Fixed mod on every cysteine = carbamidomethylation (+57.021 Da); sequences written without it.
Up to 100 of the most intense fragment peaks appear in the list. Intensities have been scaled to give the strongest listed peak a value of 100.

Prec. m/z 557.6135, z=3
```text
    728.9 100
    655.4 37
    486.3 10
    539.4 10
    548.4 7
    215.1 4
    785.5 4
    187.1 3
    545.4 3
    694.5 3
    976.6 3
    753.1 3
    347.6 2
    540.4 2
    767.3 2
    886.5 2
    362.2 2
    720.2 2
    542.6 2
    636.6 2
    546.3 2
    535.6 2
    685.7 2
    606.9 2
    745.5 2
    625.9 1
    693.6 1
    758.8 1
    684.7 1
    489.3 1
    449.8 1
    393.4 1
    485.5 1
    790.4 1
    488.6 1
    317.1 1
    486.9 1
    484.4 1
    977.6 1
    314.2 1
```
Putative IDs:
  TLFPYINEASENHK(+8) (prob. 99%)
Modified residues: a heavy SILAC label on K14
Elemental formula: C69[13C]6H111N17[15N]2O24
Mass error: -0.3 ppm
Explained intensity: 69%
Cleavages seen: 3 of 13
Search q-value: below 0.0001
Protein match: GTPase Der (der, A6QH24)
Location: 338-351
Species: Staphylococcus aureus
Measured neutral mass: 1669.819 Da
Stretches of unproven order: P4-K14
Assigned peaks: 655.4 is y11++ | 728.9 is y12++ | 486.3 is y12+++ | 785.5 is y13++ | 215.1 is b2 | 187.1 is a2

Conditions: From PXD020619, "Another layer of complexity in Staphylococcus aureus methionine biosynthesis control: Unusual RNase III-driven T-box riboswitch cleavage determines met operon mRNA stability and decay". Sampled organism(s): Staphylococcus aureus subsp. aureus str. Newman. Recorded for this sample: strain: Newman; material: cells; medium: chemically defined medium without methionine; treatment: methionine addition after methionine deprivation; dose: 10 mM methionine. The peptides come from proteins digested with trypsin. The fragment scans are low resolution (about ±0.5 m/z).